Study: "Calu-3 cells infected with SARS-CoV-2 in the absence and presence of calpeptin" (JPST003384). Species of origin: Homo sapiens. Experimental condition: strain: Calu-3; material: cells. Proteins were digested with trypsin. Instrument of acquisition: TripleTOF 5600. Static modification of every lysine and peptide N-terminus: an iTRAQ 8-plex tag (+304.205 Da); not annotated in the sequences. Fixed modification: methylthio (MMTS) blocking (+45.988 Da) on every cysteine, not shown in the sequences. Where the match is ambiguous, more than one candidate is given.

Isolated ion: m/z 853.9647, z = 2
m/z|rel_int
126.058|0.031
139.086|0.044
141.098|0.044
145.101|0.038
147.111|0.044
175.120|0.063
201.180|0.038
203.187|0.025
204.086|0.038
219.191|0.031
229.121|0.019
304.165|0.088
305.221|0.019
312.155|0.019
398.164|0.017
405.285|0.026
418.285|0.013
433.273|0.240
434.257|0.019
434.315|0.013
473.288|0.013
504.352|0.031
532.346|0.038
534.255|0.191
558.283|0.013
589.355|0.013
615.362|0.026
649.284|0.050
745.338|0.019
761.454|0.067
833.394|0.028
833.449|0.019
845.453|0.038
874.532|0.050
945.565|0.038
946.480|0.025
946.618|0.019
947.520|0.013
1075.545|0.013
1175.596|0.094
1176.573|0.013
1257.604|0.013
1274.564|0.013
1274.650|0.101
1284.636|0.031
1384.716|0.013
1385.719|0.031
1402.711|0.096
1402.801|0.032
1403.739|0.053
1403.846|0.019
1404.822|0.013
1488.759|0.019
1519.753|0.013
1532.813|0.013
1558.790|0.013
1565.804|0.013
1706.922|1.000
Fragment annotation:
- 175.120: y1
- 304.165: y2
- 534.255: y4
- 649.284: y5
- 833.394: y7
- 946.480: y8
- 1175.596: y10
- 1274.650: y11
- 433.273: b1
- 532.346: b2
- 761.454: b4
- 874.532: b5
- 945.565: b6
- 1532.813: b11
- 745.338: y6-NH3
- 504.352: a2
- 845.453: parent-NH3++
- 1706.922: parent
Best hit: QVTQLAIDTEER
Estimated probability: 99%
PTMs: only the fixed ones
Precursor mass error: -0.3 ppm
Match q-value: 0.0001
Protein: Eukaryotic translation initiation factor 4 gamma 1 (EIF4G1, Q04637)
Position in protein: 782-793
Precursor neutral mass: 1705.915 Da
Order not shown by the fragments: T3-Q4, T9-E10